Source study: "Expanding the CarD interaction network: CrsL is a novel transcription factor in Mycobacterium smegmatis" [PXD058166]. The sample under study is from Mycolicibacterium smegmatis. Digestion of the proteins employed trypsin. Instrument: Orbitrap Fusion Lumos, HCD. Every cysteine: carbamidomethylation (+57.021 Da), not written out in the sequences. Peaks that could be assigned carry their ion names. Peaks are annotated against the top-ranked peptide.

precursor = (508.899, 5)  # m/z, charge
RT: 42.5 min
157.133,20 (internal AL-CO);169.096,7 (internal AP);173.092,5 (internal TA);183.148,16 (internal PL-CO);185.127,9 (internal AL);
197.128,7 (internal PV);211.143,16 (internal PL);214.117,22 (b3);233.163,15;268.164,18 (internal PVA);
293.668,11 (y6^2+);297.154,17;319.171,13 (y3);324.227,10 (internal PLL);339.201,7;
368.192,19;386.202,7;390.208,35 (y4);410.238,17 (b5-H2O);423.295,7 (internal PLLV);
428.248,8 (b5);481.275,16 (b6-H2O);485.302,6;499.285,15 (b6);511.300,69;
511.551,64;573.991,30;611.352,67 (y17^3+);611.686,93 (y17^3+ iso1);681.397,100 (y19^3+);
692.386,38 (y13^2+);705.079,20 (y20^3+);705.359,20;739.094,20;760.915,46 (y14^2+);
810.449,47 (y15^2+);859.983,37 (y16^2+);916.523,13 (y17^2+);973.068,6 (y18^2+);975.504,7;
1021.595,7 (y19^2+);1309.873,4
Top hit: AAALTAPLLVVHGDKDRLIPVAGSR (0.99)
Modifications: none
Theoretical neutral mass: 2539.4598 Da
Intensity explained: 72%
From protein: Monoacylglycerol lipase (MSMEG_0220, A0QNZ7)
Organism: Mycolicibacterium smegmatis
Measured neutral mass: 2539.459 Da
Order not fixed by the main ion series: L4-T5, G13-I19, P20-V21, G23-R25